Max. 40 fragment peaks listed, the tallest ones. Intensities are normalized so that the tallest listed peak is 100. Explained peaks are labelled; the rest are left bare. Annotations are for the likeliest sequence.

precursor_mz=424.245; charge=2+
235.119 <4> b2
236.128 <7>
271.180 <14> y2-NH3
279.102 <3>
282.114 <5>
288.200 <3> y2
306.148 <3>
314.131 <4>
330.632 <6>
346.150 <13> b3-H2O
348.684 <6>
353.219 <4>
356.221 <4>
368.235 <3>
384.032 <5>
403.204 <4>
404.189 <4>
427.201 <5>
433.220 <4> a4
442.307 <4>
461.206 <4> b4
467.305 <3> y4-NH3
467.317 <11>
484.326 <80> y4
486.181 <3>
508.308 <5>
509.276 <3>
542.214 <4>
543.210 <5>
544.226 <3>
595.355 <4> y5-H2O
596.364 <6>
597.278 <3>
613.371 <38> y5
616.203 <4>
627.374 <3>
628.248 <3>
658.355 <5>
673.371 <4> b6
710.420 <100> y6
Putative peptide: HPEPVIR
Match confidence: firm, 99%
Mods: none
Molecular formula: C38H62N12O10
Matched intensity: 69%
Bond coverage: 6 of 6
Protein match: Myotubularin-related protein 5 (SBF1, O95248)
Peptide ends: one end was not made by the enzyme
Residues whose order the peaks leave open: none

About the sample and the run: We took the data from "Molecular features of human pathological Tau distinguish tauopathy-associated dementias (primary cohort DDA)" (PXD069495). The biological source of the sample is Homo sapiens. Conditions of this sample: material: cerebral cortex; clinical group: Alzheimer disease; extract: sarkosyl-insoluble fraction. Proteolysis: trypsin. Spectra were acquired on timsTOF Pro.